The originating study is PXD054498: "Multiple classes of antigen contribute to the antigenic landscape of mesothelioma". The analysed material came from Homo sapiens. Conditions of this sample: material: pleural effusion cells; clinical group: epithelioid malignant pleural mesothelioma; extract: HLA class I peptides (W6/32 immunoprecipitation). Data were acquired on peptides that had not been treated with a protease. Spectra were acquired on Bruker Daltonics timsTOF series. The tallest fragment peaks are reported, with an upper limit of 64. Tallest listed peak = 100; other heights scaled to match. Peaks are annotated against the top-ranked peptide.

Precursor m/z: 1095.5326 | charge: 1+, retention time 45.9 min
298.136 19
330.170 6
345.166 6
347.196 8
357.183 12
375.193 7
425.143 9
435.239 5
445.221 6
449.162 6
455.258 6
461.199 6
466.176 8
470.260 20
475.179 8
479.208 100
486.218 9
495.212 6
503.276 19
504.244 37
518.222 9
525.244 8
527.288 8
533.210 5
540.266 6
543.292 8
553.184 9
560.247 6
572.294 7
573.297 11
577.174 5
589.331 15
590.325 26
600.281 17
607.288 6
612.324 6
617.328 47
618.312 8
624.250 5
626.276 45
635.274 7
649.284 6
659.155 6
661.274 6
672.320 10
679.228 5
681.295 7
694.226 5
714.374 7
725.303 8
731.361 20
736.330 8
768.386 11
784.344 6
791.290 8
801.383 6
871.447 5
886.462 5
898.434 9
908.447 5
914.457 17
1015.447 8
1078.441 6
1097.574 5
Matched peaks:
y4: 479.21
y5 +F: 626.28
b4: 470.26
b5 +F: 617.33
b6 +P: 714.37
b8 +AE: 914.46
y4-H2O: 461.20
b7-NH3: 768.39
a5: 589.33
a8: 886.46
internal-PAE: 298.14
internal-EINF: 504.24
Hits:
  IEINFPAEY (confidence 99%)
PTMs: none
Calculated monoisotopic mass: 1094.5284 Da
Cleavages seen: 4 of 8
Observed mass: 1094.525 Da
Residues whose order the peaks leave open: I1-N4, A7-E8